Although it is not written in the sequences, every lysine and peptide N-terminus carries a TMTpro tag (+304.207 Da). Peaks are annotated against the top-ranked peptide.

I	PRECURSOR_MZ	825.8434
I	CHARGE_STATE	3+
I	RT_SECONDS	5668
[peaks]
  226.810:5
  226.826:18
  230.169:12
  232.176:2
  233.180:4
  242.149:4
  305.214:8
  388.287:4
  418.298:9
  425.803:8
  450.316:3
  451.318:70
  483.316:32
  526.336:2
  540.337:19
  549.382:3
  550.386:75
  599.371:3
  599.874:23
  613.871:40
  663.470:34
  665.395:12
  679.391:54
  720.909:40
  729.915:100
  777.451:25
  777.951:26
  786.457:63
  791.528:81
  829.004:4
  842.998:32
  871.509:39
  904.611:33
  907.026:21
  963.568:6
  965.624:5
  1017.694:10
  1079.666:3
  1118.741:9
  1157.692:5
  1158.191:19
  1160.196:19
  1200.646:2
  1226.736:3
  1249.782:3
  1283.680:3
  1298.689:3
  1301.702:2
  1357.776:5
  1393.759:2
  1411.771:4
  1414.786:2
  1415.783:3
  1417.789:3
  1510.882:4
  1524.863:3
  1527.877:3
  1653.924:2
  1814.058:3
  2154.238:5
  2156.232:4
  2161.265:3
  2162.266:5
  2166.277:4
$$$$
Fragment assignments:
  451.32 y1 +K
  550.39 y2 +V
  663.47 y3 +I
  791.53 y5 +GA
  904.61 y6 +L
  1017.69 y7 +L
  1118.74 y8 +T
  1249.78 y9 +M
  1510.88 y11 +NF
  418.30 b1 +L
  425.80 b2^2 +K
  965.62 b3 +D
  483.32 b3^2
  1079.67 b4 +N
  540.34 b4^2
  1226.74 b5 +F
  613.87 b5^2
  1357.78 b6 +M
  679.39 b6^2
  729.92 b7^2 +T
  786.46 b8^2 +L
  843.00 b9^2 +L
  871.51 b10^2 +G
  907.03 b11^2 +A
  963.57 b12^2 +I
  720.91 b7-H2O^2
  777.45 b8-H2O^2
  242.15 int. LGA
  305.21 tag ion
  777.95 b8-H2O^2 M+1
Top hit: LKDNFMTLLGAIVK (99%)
PTMs: only the fixed ones
Error: -1.3 ppm
Share of listed intensity explained: 81%
Bond coverage: 13 of 13
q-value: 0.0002

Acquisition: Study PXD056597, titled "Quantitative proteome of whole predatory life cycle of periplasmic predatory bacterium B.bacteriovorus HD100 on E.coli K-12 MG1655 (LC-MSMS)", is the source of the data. The sample is from Bdellovibrio bacteriovorus HD100. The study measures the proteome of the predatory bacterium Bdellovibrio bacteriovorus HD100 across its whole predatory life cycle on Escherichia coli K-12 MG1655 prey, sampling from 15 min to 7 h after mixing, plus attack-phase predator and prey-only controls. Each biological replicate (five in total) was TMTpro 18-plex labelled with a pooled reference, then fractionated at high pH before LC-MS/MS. The sample: strain: HD100 and K-12 MG1655; material: cell pellet; genotype: wild type; medium: Ca/HEPES buffer. Protein cleavage by trypsin. The measurements were made on Orbitrap Fusion Lumos.